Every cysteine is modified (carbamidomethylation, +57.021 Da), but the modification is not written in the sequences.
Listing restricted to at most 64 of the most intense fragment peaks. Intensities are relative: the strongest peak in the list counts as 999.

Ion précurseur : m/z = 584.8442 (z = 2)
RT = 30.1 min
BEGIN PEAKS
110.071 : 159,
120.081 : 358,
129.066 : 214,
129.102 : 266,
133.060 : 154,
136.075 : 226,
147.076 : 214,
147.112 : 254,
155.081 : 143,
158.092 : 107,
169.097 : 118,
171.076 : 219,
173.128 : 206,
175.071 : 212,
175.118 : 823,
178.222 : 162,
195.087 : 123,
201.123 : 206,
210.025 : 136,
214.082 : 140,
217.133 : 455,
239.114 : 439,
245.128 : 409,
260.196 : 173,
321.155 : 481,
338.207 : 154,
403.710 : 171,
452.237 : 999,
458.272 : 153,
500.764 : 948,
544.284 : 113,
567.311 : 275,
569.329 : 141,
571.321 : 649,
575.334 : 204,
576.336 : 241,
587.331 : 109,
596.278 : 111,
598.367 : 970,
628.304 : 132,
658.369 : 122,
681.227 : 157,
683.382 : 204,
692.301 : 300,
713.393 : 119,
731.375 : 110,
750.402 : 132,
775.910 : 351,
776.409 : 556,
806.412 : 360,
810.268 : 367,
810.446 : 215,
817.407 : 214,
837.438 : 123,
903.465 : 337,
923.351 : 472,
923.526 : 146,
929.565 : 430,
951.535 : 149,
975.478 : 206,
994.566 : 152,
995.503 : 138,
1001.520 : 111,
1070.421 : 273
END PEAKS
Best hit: SIVRDPAALAR
Posterior probability: 99%
Modified residues: none
Monoisotopic mass: 1167.6724 Da
Precursor error: +1.2 ppm
Backbone bonds with an ion: 6 of 10
Source protein: Galactose-3-O-sulfotransferase 4 (GAL3ST4, Q96RP7)
Location: 156-166
Order not shown by the fragments: S1-I2, V3-R4, P6-A8
Peak assignments:
175.118: y(1)
598.367: y(6)
713.393: y(7)
201.123: b(2)
571.321: b(5)
810.446: b(8)
923.526: b(9)
994.566: b(10)
158.092: y(1)-NH3
951.535: y(9)-NH3
173.128: a(2)

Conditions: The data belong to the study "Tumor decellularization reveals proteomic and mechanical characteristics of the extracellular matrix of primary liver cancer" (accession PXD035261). The sample originates from Homo sapiens. Digestion protease: trypsin. These are HCD spectra acquired on Orbitrap Fusion Lumos.